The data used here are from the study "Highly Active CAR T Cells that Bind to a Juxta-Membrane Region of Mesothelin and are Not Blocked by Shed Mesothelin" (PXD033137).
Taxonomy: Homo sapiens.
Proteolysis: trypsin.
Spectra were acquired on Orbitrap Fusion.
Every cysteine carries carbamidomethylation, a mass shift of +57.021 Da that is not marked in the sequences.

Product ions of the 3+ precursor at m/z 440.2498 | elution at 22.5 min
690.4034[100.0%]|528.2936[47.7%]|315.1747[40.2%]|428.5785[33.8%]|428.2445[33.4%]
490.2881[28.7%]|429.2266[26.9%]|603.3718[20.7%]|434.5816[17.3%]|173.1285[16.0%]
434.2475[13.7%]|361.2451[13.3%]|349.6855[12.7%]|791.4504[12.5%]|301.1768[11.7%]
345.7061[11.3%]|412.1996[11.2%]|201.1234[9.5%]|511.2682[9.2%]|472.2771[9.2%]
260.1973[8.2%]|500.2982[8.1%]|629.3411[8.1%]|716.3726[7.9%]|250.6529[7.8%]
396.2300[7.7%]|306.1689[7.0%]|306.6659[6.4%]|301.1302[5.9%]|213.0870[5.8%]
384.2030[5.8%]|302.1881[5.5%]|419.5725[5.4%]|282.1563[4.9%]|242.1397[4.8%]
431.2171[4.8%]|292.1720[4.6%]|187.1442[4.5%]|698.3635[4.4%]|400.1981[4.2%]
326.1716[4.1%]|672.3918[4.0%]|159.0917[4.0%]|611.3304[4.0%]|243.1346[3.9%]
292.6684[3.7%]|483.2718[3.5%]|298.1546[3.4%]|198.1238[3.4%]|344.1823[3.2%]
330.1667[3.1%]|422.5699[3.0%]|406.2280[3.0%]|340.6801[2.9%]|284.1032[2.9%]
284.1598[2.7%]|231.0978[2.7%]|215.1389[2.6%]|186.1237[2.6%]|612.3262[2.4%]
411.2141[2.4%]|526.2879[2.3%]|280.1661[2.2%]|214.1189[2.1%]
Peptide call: KWNVTSLETLK
Probability correct: 99%
Calculated monoisotopic mass: 1317.7293 Da | Intensity explained: 78% | From protein: Mesothelin (MSLN, Q13421) | Protein positions: 386-396
Explained peaks: {"Imm-W": 159.09, "internal VT-CO": 173.13, "internal NV-CO": 186.12, "internal TL-CO": 187.14, "internal VT": 201.12, "internal ET-H2O": 213.09, "internal NV": 214.12, "internal TL": 215.14, "internal ET": 231.10, "internal LE": 243.13, "y2": 260.20, "b2-NH3": 298.15, "internal WN": 301.13, "y5(2+)": 302.19, "b5-H2O(2+)": 306.17, "b5(2+)": 315.17, "internal LET-H2O": 326.17, "internal SLE": 330.17, "internal LET": 344.18, "y6(2+)": 345.71, "b6-H2O(2+)": 349.69, "y3": 361.25, "y7(2+)": 396.23, "internal WNV": 400.20, "b7-H2O(2+)": 406.23, "b3-H2O": 411.21, "b3-NH3": 412.20, "b3": 429.23, "internal TSLE": 431.22, "parent-H2O(3+)": 434.25, "parent-H2O(3+)+i": 434.58, "y4-H2O": 472.28, "y4": 490.29, "a4": 500.30, "b4-NH3": 511.27, "b4": 528.29, "y5": 603.37, "b5-H2O": 611.33, "b5": 629.34, "y6-H2O": 672.39, "y6": 690.40, "b6-H2O": 698.36, "b6": 716.37, "y7": 791.45}